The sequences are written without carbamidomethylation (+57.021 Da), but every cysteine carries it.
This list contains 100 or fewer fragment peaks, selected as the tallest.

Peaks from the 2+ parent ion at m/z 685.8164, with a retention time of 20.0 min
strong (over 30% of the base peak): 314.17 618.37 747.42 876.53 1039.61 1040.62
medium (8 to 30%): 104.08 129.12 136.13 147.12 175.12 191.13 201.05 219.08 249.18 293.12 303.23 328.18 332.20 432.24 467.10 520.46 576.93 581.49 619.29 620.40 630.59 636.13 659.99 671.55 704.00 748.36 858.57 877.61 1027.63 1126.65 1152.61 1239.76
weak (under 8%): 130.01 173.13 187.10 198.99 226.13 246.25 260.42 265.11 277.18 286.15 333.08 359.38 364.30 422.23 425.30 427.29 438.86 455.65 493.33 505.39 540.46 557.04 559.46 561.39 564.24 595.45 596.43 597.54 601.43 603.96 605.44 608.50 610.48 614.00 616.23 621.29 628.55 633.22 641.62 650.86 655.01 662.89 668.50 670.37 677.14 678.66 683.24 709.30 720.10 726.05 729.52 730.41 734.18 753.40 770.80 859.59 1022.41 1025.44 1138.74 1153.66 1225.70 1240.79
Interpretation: MSIYEEGEEKR
Certainty: firm, 99%
Modified residues: none
Chemical formula: C57H91N15O22S
Theoretical neutral mass: 1369.6184 Da
Precursor error: -0.1 ppm
Explained intensity: 56%
Measured neutral mass: 1369.618 Da
Fragment assignments: 175.12 is y1 | 303.23 is y2 | 432.24 is y3 | 561.39 is y4 | 618.37 is y5 | 747.42 is y6 | 876.53 is y7 | 1039.61 is y8 | 520.46 is y8(2+) | 1152.61 is y9 | 576.93 is y9(2+) | 1239.76 is y10 | 620.40 is y10(2+) | 219.08 is b2 | 332.20 is b3 | 753.40 is b6 | 601.43 is y5-NH3 | 730.41 is y6-NH3 | 201.05 is b2-H2O | 314.17 is b3-H2O | 191.13 is a2 | 136.13 is imm Y | 619.29 is y5 isotope | 748.36 is y6 isotope | 877.61 is y7 isotope | 1040.62 is y8 isotope | 1153.66 is y9 isotope | 1240.79 is y10 isotope

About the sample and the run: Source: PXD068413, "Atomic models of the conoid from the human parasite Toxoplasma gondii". Taxon: Toxoplasma gondii. Cryo-EM structures of the Toxoplasma gondii conoid complexes were determined and conoid proteins identified. Proteomics of isolated conoid preparations (gel-separated, pooled sections) supported protein identification; a single run is deposited. The sample was digested using trypsin. Measurements were performed with Orbitrap Eclipse as the instrument. Fragment masses are of low resolution, good to about 0.5 m/z.